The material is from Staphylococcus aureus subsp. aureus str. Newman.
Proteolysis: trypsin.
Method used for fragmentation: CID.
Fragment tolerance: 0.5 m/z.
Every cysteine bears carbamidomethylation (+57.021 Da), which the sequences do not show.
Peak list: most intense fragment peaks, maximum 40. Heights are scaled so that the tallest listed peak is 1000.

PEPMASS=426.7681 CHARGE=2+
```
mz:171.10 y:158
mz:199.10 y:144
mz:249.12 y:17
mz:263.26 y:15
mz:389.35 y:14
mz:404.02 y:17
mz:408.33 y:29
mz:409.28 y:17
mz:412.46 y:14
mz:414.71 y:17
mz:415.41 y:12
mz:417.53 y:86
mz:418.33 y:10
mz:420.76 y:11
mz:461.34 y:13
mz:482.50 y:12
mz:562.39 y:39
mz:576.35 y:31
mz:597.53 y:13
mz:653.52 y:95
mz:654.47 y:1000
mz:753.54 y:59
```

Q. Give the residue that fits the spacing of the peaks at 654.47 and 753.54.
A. The spacing comes out at 99.07. That corresponds to valine (V), residue mass 99.07.

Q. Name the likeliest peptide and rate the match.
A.
#1 VVGDLTIK(+8) (confidence 99%)

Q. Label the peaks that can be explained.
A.
mz,ion
654.47,y6
171.10,a2
199.10,b2
417.53,prec-H2O++
753.54,y7

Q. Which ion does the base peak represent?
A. For m/z 654.47, the assignment is y6: the last 6 residues (GDLTIK), charge 1+.

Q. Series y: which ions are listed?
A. y6 and y7.

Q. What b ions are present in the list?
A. b2.